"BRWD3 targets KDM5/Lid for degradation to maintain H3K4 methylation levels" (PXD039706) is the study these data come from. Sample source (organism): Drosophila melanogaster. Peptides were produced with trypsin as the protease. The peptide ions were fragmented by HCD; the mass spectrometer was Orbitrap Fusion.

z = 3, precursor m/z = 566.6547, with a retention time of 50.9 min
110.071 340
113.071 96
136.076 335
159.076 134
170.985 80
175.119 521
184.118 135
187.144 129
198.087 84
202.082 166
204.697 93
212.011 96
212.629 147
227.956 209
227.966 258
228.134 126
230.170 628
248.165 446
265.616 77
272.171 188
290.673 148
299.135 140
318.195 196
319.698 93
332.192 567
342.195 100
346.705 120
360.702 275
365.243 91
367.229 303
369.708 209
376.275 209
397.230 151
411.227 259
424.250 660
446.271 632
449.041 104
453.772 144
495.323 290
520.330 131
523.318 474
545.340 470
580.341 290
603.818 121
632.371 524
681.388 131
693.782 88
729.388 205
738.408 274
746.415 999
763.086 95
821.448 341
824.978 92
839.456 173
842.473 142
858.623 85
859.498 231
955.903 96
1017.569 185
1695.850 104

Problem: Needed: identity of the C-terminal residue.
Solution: R, arginine.

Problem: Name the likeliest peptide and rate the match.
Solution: [TMT6plex]-HGVGTGTLNSVGTLR
Assignment confidence: confident, 99%
Lower-ranked matches: n/a

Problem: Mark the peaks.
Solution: 110.071 Imm-H, 159.076 int GT, 175.119 y1, 184.118 b1^2+, 202.082 int NS, 212.629 b2^2+, 228.134 int LN, 230.170 whole tag, 290.673 b4^2+, 332.192 b5-18^2+, 360.702 b6-18^2+, 367.229 b1, 369.708 b6^2+, 411.227 b7-18^2+, 424.250 b2, 446.271 y4, 495.323 a3, 523.318 b3, 545.340 y5, 580.341 b4, 632.371 y6, 681.388 b5, 729.388 y7-17, 738.408 b6, 746.415 y7, 821.448 b7-18, 839.456 b7, 842.473 y8-17, 859.498 y8, 1017.569 y10

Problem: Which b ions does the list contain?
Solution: b1, b2, b3, b4, b5, b6 and b7.